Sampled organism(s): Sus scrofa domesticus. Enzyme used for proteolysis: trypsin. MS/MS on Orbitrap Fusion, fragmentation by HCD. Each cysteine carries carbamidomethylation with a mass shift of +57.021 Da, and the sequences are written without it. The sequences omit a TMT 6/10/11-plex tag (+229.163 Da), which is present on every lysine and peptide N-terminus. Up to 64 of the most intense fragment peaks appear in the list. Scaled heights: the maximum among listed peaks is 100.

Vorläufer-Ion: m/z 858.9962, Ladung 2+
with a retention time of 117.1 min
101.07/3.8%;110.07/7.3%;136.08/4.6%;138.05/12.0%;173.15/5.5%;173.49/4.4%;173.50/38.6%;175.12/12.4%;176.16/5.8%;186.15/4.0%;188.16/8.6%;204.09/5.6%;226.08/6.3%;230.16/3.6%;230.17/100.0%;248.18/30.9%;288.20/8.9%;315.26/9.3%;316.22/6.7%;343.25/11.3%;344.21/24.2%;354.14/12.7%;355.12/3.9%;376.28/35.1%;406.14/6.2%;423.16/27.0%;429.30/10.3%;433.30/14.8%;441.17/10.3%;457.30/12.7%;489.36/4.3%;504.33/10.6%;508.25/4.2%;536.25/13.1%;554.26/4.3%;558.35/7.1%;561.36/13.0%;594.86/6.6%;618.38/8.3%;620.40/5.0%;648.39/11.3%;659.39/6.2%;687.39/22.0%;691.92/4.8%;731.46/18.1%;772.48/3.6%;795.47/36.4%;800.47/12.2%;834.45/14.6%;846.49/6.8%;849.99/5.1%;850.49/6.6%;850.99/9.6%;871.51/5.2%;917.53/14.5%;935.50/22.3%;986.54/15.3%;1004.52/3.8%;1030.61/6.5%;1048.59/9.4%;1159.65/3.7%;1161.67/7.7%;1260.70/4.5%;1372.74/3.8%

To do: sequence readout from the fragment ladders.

The precursor ion at m/z 858.9962 carries charge 2+, so its neutral mass is 1715.978 Da.

y ladder from the C-terminus, baseline water + proton = 19.018:
y1 376.28: +357.26 = K(+229.16)
y2 504.33: +128.05 = Q
y3 618.38: +114.05 = N
y4 731.46: +113.08 = L/I
y5 846.49: +115.03 = D
y6 917.53: +71.04 = A
y7 1030.61: +113.08 = L/I
y8 1159.65: +129.04 = E
y9 1260.70: +101.05 = T
Last y -> MH+ (whole peptide): 456.29 = possibly A + R, or L/I + N, or Q + V, after taking off the terminal +229.16 (order not shown)

b-ion series, N-terminus onward, starting at 1.007 (a proton):
b1 344.21: +343.20 = N with the terminal +229.16
b2 457.30: +113.09 = L/I
b3 558.35: +101.05 = T
b4 687.39: +129.04 = E
b5 800.47: +113.08 = L/I
b6 871.51: +71.04 = A
b7 986.54: +115.03 = D

The peptide matched here is NITEIADLNQK; its mass is calculated as 1715.982 Da. These steps cannot tell L from I.

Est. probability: 99%
Annotated peaks:
  101.07 immonium Q
  230.17 intact tag
  316.22 a1
  344.21 b1
  376.28 y1
  429.30 a2
  457.30 b2
  504.33 y2
  558.35 b3
  618.38 y3
  659.39 a4
  687.39 b4
  731.46 y4
  800.47 b5
  846.49 y5
  849.99 p-H2O(2+)
  850.49 p-NH3(2+)
  850.99 p-NH3(2+)+i
  871.51 b6
  917.53 y6
  986.54 b7
  1030.61 y7
  1159.65 y8
  1260.70 y9